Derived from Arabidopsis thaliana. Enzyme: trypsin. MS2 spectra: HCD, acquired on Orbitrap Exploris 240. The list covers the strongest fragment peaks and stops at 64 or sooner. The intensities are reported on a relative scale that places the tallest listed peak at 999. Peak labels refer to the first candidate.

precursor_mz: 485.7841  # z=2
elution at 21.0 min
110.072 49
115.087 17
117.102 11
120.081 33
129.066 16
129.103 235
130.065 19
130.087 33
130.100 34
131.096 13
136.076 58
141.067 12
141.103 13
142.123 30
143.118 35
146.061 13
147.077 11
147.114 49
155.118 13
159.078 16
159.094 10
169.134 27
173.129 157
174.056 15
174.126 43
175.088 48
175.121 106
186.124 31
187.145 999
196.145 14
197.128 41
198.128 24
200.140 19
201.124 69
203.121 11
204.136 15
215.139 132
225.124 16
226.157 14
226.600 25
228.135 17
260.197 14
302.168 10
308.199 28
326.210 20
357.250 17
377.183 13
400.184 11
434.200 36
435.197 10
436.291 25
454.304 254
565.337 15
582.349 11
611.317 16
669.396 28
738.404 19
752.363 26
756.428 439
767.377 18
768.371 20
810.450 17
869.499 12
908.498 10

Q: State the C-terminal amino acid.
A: Lysine, symbol K.

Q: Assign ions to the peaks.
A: 129.103 [y1-H2O] | 130.087 [y1-NH3] | 147.114 [y1] | 173.129 [internal IS-CO] | 187.145 [a2] | 197.128 [b2-H2O] | 201.124 [internal IS] | 215.139 [b2] | 260.197 [y2] | 302.168 [b3] | 308.199 [internal PPL] | 357.250 [y3] | 400.184 [internal SSQP] | 436.291 [y4-H2O] | 454.304 [y4] | 565.337 [y5-NH3] | 669.396 [y6] | 738.404 [y7-H2O] | 756.428 [y7] | 869.499 [y8]

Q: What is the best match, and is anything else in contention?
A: TISSQPPLK (confidence 99%)

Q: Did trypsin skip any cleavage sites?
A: No site was missed.

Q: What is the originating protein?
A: Probable plastid-lipid-associated protein 2, chloroplastic (PAP2, O49629), residues 258 to 266; the same sequence is also encoded elsewhere (other genes: 3).